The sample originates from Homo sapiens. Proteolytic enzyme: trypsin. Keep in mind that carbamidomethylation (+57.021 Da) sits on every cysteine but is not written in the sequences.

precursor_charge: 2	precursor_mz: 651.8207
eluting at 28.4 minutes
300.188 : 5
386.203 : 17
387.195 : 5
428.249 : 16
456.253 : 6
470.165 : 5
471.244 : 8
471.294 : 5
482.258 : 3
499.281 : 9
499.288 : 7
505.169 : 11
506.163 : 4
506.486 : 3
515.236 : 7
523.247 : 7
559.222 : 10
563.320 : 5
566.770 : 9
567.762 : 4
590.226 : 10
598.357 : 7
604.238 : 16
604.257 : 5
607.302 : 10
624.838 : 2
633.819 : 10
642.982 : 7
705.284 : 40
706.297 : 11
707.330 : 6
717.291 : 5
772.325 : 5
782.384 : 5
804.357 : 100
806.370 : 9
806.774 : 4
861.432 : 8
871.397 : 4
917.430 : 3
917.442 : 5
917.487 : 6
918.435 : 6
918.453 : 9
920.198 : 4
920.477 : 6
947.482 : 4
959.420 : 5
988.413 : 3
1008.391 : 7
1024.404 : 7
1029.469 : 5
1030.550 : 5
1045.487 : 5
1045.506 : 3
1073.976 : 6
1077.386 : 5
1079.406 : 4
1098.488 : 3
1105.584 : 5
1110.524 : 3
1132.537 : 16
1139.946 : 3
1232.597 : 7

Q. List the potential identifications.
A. AVSQIVTVY[Phospho]DK
Estimated probability: 99%

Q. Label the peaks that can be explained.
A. 386.203 (b4) | 428.249 (int. VSQI) | 471.294 (a5) | 482.258 (b5-17) | 499.288 (b5) | 505.169 (y3) | 523.247 (y8^2) | 566.770 (y9^2) | 598.357 (b6) | 604.238 (y4) | 607.302 (y10-18^2) | 705.284 (y5) | 804.357 (y6) | 917.442 (y7) | 1045.487 (y8) | 1132.537 (y9)

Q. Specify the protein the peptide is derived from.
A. E3 ubiquitin-protein ligase BRE1A (RNF20, Q5VTR2), residues 184 to 194.

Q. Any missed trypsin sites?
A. No missed sites.

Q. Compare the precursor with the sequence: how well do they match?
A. The calculated m/z comes out at 651.8207, for an error of 0.0 ppm.

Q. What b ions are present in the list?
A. b4, b5 and b6.